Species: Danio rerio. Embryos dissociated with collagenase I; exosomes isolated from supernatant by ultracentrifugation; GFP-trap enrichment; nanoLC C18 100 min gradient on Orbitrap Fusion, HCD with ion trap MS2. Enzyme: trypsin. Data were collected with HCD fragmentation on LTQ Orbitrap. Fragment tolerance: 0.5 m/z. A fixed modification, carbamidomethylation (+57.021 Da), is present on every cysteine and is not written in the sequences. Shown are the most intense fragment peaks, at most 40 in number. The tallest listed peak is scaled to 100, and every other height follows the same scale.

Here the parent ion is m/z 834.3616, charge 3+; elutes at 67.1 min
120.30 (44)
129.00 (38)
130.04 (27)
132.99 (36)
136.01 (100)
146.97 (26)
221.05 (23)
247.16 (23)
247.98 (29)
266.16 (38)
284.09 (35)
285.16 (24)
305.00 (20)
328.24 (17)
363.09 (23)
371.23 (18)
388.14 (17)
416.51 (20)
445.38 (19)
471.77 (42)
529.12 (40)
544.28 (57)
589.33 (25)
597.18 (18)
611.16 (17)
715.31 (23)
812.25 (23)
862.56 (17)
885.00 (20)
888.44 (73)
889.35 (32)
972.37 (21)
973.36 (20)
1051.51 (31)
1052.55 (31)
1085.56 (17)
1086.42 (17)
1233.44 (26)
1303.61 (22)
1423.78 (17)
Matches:
#1 SDCPHSQCLFAFYGGETPYHK | 0.99
Modifications: only the fixed ones
Molecular formula: C111H153N29O34S2
Monoisotopic mass: 2500.0576 Da
Explained intensity: 52%
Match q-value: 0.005
Measured neutral mass: 2500.063 Da
Order not fixed by the main ion series: S1-C3, P4-H5, S6-Q7, L9-A11, G15-T17, P18-Y19
Interpreted peaks:
120.30 (44) [imm. F]
129.00 (38) [y(1)-H2O]
130.04 (27) [unassigned]
132.99 (36) [unassigned]
136.01 (100) [imm. Y]
146.97 (26) [y(1)]
221.05 (23) [unassigned]
247.16 (23) [unassigned]
247.98 (29) [unassigned]
266.16 (38) [y(2)-H2O]
284.09 (35) [y(2)]
285.16 (24) [unassigned]
305.00 (20) [unassigned]
328.24 (17) [unassigned]
363.09 (23) [b(3)]
371.23 (18) [unassigned]
388.14 (17) [unassigned]
416.51 (20) [y(7)++]
445.38 (19) [unassigned]
471.77 (42) [unassigned]
529.12 (40) [unassigned]
544.28 (57) [y(4)]
589.33 (25) [unassigned]
597.18 (18) [b(5)]
611.16 (17) [unassigned]
715.31 (23) [unassigned]
812.25 (23) [b(7)]
862.56 (17) [unassigned]
885.00 (20) [unassigned]
888.44 (73) [y(8)]
889.35 (32) [y(8) iso1]
972.37 (21) [b(8)]
973.36 (20) [unassigned]
1051.51 (31) [y(9)]
1052.55 (31) [unassigned]
1085.56 (17) [unassigned]
1086.42 (17) [unassigned]
1233.44 (26) [unassigned]
1303.61 (22) [b(11)]
1423.78 (17) [unassigned]